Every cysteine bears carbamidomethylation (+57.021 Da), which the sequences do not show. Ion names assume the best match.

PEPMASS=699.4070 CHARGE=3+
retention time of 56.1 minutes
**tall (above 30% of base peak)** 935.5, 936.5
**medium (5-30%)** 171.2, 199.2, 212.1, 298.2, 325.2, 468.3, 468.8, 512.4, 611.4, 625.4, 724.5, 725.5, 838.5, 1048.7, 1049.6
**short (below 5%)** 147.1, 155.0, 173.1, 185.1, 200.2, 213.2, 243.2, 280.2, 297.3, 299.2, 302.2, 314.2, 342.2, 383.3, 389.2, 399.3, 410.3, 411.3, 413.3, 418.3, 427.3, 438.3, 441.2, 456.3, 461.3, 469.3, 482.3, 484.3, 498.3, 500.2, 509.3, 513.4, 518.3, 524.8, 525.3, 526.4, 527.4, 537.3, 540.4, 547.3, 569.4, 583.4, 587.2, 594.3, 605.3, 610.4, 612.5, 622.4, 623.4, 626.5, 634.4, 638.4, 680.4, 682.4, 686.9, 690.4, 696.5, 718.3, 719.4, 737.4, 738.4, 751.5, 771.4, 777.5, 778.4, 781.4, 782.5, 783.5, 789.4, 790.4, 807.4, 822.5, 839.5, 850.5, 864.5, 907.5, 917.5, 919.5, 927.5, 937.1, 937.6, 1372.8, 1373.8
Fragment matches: y4 (418.3), y6 (634.4), y7 (781.4), y8 (838.5), y12++ (638.4), y13 (1372.8), y13++ (686.9), b2 (199.2), b3 (298.2), b4 (411.3), b5 (540.4), b6 (611.4), b7 (724.5), y3-NH3 (314.2), a2 (171.2), a4 (383.3), a5 (512.4), a7 (696.5), y9++ or b9++ (468.3), y9 or b9 (935.5), b10 or y10 (1048.7), b6 M+1 (612.5), b7 M+1 (725.5), y7 M+1 (782.5), y8 M+1 (839.5), y13 M+1 (1373.8)
Assignment: VVVLEALPNILPGFSESLAK - 0.99
Chemical formula: C98H162N22O28
Theoretical neutral mass: 2095.1929 Da
Mass error: +3.0 ppm
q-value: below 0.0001
Source protein: NADH:ubiquinone reductase (non-electrogenic) (Nmar_0008, A9A4Z9)
Organism: Nitrosopumilus maritimus
Residues whose order the peaks leave open: N9-P12, S15-E16, S17-K20

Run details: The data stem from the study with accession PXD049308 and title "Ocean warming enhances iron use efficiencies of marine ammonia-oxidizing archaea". The sample material stems from Nitrosopumilus maritimus SCM1. Sample details: strain: SCM1; material: whole cells; medium: trace metal clean medium with 1 mM ammonia. Enzyme: trypsin. Analysis was carried out on Orbitrap Fusion. The fragment scans are low resolution (about ±0.5 m/z).